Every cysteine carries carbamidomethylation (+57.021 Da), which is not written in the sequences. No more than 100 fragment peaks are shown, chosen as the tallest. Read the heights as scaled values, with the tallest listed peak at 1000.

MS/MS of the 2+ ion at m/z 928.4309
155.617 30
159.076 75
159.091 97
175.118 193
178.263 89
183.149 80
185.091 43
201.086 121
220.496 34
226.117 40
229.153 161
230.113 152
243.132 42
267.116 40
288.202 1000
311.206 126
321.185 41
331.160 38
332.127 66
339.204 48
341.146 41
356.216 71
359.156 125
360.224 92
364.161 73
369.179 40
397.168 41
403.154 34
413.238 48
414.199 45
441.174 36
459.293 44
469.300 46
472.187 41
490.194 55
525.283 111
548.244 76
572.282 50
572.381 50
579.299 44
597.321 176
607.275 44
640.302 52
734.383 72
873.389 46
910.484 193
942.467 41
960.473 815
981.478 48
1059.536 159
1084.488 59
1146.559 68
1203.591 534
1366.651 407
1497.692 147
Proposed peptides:
#1 SAAEMYGSVPEHPSPSPL, probability 99%
PTMs: none; Monoisotopic mass: 1854.8458 Da; Mass error: +0.8 ppm; Share of listed intensity explained: 54%; Bonds covered: 12 of 17; Protein: Heterogeneous nuclear ribonucleoproteins C1/C2 (Hnrnpc, Q9Z204); Protein positions: 100-117; Neutral mass: 1854.847 Da; Termini: one end was not made by the enzyme
What each peak is: {"229.153": "y2", "413.238": "y4", "597.321": "y6", "734.383": "y7", "960.473": "y9", "1059.536": "y10", "1146.559": "y11", "1203.591": "y12", "1366.651": "y13", "1497.692": "y14", "159.076": "b2", "230.113": "b3", "359.156": "b4", "490.194": "b5", "942.467": "y9-H2O", "341.146": "b4-H2O", "472.187": "b5-H2O", "331.160": "a4", "185.091": "int PS", "201.086": "int AE", "332.127": "int AEM", "364.161": "int PEH", "548.244": "int PEHPS"}

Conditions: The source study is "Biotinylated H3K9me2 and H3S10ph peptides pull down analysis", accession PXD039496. Sample origin: Mus musculus. The protease used was trypsin. The mass spectrometer was Orbitrap Fusion Lumos. The peak lists were processed by MaxQuant, which moves fragments of known charge to their 1+ m/z.